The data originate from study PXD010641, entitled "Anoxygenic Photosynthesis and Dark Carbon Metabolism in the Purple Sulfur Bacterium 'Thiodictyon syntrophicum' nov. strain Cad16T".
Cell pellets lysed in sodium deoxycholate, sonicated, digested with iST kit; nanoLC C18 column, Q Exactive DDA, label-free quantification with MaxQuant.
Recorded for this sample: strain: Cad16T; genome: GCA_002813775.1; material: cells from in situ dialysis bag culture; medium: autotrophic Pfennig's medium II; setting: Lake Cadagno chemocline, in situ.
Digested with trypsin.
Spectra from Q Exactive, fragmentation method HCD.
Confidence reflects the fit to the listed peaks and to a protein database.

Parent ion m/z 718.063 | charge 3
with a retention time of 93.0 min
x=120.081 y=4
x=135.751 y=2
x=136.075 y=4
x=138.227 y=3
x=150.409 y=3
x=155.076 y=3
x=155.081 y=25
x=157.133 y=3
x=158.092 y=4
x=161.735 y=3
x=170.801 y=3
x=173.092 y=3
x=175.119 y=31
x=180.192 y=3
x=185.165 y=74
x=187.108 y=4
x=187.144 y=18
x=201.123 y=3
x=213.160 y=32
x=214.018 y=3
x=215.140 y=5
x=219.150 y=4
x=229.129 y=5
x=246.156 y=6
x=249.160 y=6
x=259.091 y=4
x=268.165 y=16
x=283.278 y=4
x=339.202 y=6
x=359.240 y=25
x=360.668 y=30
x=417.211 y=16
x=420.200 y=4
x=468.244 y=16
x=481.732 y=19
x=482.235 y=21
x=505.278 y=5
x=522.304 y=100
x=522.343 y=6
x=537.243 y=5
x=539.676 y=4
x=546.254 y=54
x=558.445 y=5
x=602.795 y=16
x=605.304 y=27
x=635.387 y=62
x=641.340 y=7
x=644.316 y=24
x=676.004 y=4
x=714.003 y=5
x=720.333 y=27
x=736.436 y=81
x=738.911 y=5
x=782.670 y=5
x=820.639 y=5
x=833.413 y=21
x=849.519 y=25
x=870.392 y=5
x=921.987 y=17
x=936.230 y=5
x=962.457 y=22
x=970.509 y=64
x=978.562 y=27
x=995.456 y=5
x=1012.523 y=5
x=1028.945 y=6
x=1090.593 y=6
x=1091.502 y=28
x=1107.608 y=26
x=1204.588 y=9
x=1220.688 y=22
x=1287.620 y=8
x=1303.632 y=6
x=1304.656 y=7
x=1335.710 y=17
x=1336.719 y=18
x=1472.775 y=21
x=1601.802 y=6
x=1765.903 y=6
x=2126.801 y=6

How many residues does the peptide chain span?
Number of residues: 19.

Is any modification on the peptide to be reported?
No modifications to list.

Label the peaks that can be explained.
y1	175.119
y2	246.156
y3	359.240
y4	522.304
y5	635.387
y6	736.436
y7	849.519
y8	978.562
y9	1107.608
y10	1220.688
y11	1335.710
y12	1472.775
y16 2+	921.987
y17 2+	970.509
b2	213.160
y1-NH3	158.092
y2-NH3	229.129
y4-NH3	505.278
a2	185.165
internal PG	155.081
internal LT-CO	187.144
internal LT	215.140
internal EE	259.091
internal LPG	268.165
internal PGLA	339.202
internal PGLAE	468.244
internal PGLAEH	605.304
Imm-Y	136.075
y11 iso1	1336.719

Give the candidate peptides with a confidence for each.
VLPGLAEHDLEELTIYLAR (very high)

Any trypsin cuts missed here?
No missed cleavages.

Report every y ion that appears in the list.
y1, y2, y3, y4, y5, y6, y7, y8, y9, y10, y11, y12, y16 and y17.